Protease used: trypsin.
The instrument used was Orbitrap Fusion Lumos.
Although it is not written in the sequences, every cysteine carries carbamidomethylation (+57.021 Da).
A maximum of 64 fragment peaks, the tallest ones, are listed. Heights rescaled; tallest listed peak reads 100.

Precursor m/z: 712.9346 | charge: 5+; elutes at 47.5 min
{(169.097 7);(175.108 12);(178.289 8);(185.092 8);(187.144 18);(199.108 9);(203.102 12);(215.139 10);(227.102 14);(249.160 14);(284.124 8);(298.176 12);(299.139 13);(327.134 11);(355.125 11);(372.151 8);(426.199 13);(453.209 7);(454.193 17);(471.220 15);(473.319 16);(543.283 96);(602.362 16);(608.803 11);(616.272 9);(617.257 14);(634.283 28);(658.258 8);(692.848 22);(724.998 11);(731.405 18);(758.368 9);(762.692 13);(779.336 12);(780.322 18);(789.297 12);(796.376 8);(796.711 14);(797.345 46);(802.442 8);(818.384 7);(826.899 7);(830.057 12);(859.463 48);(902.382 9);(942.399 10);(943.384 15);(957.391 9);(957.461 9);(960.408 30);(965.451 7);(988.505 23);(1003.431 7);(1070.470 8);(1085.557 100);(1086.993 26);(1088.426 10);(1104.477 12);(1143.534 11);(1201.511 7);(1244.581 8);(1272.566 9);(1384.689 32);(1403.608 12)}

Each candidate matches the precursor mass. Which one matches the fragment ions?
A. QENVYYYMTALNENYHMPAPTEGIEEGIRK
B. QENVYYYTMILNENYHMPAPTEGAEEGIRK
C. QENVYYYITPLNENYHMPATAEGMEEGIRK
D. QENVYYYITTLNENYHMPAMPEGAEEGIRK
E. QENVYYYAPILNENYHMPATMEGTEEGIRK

QENVYYYITTLNENYHMPAMPEGAEEGIRK, labeled D.

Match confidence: almost certain, 99%
Fragment annotation:
- PA internal, 169.097
- TT-CO internal, 175.108
- TT-H2O internal, 185.092
- IT-CO internal, 187.144
- PE-CO internal, 199.108
- TT internal, 203.102
- IT internal, 215.139
- PE internal, 227.102
- PEG internal, 284.124
- YY-CO internal, 299.139
- YY internal, 327.134
- b3-NH3, 355.125
- b3, 372.151
- b4-H2O, 453.209
- b4-NH3, 454.193
- b4, 471.220
- y4, 473.319
- y10^2+, 543.283
- y5, 602.362
- y11^2+, 608.803
- b5-H2O, 616.272
- b5-NH3, 617.257
- b5, 634.283
- y13^2+, 692.848
- y19^3+, 724.998
- y6, 731.405
- y14^2+, 758.368
- y20^3+, 762.692
- b6-H2O, 779.336
- b6-NH3, 780.322
- y21^3+, 796.376
- y21^3+ isotope, 796.711
- b6, 797.345
- y7, 802.442
- y15-NH3^2+, 818.384
- y15^2+, 826.899
- y22^3+, 830.057
- y8, 859.463
- b7-H2O, 942.399
- b7-NH3, 943.384
- b7, 960.408
- y17^2+, 965.451
- y9, 988.505
- y10, 1085.557
- y19^2+, 1086.993
- y20^2+, 1143.534
- y22^2+, 1244.581
- y13, 1384.689